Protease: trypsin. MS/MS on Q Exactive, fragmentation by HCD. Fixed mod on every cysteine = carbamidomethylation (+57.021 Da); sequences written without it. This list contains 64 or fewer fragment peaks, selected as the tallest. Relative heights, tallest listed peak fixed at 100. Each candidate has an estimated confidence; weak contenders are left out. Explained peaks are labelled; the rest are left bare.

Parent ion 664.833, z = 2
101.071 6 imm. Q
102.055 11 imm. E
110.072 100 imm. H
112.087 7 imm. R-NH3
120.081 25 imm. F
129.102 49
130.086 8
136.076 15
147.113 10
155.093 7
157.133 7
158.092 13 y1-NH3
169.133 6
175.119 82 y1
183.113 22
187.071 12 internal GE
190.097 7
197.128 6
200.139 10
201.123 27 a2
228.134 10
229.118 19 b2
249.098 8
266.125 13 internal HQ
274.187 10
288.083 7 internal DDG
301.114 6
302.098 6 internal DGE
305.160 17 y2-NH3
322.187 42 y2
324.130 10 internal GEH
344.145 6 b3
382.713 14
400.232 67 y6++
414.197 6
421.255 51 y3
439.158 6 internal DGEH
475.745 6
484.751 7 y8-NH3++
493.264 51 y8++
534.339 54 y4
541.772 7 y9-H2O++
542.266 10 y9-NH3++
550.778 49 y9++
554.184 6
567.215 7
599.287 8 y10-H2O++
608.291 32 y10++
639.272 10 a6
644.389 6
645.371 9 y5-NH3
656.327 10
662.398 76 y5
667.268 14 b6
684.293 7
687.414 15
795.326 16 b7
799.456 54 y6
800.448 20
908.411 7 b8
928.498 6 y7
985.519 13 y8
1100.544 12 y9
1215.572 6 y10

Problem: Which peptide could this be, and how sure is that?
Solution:
#1 LDDGEHQIVFR [99%]

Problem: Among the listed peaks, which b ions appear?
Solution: b2, b3, b6, b7 and b8.

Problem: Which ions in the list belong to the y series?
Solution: y1, y2, y3, y4, y5, y6, y7, y8, y9 and y10.